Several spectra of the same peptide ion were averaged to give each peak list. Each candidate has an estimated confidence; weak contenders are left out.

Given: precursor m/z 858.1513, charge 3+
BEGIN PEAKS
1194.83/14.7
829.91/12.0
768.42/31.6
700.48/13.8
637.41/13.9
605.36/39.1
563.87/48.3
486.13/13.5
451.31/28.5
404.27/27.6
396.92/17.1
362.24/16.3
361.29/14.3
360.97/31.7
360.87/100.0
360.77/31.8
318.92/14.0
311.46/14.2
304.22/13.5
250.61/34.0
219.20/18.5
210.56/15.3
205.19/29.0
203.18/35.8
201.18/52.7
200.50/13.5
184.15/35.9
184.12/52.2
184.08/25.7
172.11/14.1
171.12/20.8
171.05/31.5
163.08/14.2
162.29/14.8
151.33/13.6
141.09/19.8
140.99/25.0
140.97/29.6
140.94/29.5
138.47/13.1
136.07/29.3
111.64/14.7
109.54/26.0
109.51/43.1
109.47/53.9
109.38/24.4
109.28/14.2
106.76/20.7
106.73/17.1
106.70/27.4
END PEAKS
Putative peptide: [+304.2054]-VSNYPPC[+57.0215]PK[+304.2054]PEMIK[+304.2054]
Conf.: 0.90
Monoisotopic mass: 2571.4321 Da
Backbone bonds with an ion: 4 of 13
Taxon: Arabidopsis thaliana
Order not fixed by the main ion series: S2-N3, P5-I13
Ions assigned: immonium Y = 136.07, b1+ = 404.27, y1+ = 451.31, b3+ = 605.36, b4+ = 768.42

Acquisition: This one is from Arabidopsis thaliana. Note that fragmentation was by HCD.